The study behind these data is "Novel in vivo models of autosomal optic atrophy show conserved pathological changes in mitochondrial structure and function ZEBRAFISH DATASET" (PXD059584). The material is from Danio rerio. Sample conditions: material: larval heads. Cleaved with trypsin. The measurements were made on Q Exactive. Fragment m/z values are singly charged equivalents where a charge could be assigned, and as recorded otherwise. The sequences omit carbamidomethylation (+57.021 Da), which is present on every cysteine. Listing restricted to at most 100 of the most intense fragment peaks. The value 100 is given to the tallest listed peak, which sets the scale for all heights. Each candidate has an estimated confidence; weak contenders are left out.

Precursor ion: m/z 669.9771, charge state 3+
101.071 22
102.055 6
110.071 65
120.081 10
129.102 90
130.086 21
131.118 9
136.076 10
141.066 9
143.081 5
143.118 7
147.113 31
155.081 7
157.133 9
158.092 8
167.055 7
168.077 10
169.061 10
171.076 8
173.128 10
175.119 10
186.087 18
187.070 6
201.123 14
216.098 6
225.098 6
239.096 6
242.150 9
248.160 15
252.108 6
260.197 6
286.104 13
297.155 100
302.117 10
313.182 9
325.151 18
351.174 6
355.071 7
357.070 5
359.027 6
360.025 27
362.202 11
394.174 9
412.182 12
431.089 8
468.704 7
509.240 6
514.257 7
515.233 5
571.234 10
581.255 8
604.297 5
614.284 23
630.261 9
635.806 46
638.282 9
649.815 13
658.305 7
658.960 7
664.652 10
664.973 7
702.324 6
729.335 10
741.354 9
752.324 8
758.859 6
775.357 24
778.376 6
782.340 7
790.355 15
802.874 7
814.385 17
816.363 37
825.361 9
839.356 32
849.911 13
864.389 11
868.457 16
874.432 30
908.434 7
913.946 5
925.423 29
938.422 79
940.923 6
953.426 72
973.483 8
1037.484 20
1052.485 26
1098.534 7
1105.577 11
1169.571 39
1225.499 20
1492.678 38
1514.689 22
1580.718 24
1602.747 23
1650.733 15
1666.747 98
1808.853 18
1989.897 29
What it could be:
* QGGVSSGFNHVVSNEM(+15.99)NTK, 99%
Elemental formula: C82H130N26O31S
Monoisotopic mass: 2006.9116 Da
Error: -1.1 ppm
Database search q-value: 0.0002
Protein: Macrophage-capping protein (scinla, A0JMJ1)
Protein positions: 113-131
Precursor neutral mass: 2006.909 Da
Peak annotations:
mz,ion
147.11,y1
248.16,y2
362.20,y3
509.24,y4
638.28,y5
752.32,y6
839.36,y7
938.42,y8
1037.48,y9
1492.68,y13
790.36,y14(2+)
1666.75,y15
186.09,b2
1169.57,b12
129.10,y1-18
130.09,y1-17
775.36,y7-64
1602.75,y15-64
825.36,y15-17(2+)
168.08,b2-18
169.06,b2-17
225.10,b3-18
325.15,b4-17
412.18,b5-17
702.32,b8-18
816.36,b9-18
953.43,b10-18
1052.49,b11-18
101.07,a1
158.09,a2
216.10,NT internal
252.11,NH internal
351.17,NHV internal
102.06,imm. E
110.07,imm. H
120.08,imm. F